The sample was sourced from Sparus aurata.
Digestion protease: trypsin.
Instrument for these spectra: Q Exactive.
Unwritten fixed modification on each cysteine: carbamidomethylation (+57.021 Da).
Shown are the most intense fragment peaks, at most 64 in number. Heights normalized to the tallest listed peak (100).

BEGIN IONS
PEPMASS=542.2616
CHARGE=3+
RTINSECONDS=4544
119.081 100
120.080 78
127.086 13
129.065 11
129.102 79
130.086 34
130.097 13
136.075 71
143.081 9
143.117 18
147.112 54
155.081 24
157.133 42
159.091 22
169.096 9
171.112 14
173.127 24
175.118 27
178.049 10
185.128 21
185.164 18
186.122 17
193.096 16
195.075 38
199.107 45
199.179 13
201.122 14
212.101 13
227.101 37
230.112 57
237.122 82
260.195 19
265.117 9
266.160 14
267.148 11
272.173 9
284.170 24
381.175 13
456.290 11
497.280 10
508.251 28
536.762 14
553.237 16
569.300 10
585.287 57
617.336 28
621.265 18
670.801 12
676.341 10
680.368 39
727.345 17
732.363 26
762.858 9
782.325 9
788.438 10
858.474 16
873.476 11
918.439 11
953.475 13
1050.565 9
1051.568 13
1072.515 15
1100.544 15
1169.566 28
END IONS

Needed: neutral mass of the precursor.
It comes to 1623.763 Da, via (m/z − 1.00728) × 3.

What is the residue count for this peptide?
14 amino acid residues.

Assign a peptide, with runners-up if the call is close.
1. TQPEPGPWDGYIHK | 99%

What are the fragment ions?
129.102 [y1-18]; 130.086 [y1-17]; 136.075 [imm. Y]; 147.112 [y1]; 159.091 [imm. W]; 212.101 [b2-18]; 230.112 [b2]; 266.160 [y2-18]; 284.170 [y2]; 381.175 [internal PEPG]; 508.251 [y8(2+)]; 536.762 [y9(2+)]; 553.237 [internal PGPWD]; 585.287 [y10(2+)]; 617.336 [y5]; 732.363 [y6]; 918.439 [y7]; 1072.515 [y9]; 1169.566 [y10]

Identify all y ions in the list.
y1, y2, y5, y6, y7, y8, y9 and y10.